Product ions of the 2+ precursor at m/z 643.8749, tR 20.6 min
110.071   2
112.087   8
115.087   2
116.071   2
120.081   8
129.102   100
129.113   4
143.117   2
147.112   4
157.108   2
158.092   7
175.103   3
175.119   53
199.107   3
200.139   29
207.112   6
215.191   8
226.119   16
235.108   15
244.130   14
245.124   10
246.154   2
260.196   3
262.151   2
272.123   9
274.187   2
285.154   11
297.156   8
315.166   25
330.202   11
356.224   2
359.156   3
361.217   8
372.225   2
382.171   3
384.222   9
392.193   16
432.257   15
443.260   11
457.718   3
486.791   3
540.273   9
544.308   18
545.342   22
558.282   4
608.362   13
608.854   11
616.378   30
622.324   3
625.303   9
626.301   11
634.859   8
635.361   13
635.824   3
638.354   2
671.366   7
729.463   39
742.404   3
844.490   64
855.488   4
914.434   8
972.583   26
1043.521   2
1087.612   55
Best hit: AKDKDLALASVR [99%]
Modified residues: none | Calculated monoisotopic mass: 1285.7354 Da | Intensity explained: 62% | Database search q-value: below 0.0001 | Protein: Amidohydrolase-related domain-containing protein (FRAAL3478, Q0RK38) | Position in protein: 119-130 | Taxon: Frankia alni | Observed mass: 1285.735 Da
Assignments: 844.490 y8, 1087.612 y10, 175.119 y1, 729.463 y7, 616.378 y6, 200.139 b2, 972.583 y9, 315.166 b3, 545.342 y5, 544.308 y10^2+, 432.257 y4, 244.130 KD internal, 608.362 y11^2+, 635.361 prec-NH3^2+, 443.260 b4, 540.273 b5-H2O, 112.087 imm. R-NH3, 297.156 b3-H2O, 361.217 y3, 671.366 b6, 158.092 y1-NH3, 129.113 imm. R, 558.282 b5, 855.488 b8, 359.156 DKD internal, 742.404 b7, 486.791 y9^2+, 372.225 KDK internal, 356.224 y7-H2O^2+, 157.108 y1-H2O, 274.187 y2

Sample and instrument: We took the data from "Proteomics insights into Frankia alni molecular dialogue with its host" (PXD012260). The sample was sourced from Frankia alni ACN14a. Experimental condition: strain: ACN14a. Proteins were cut into peptides with trypsin. Instrument of acquisition: Q Exactive.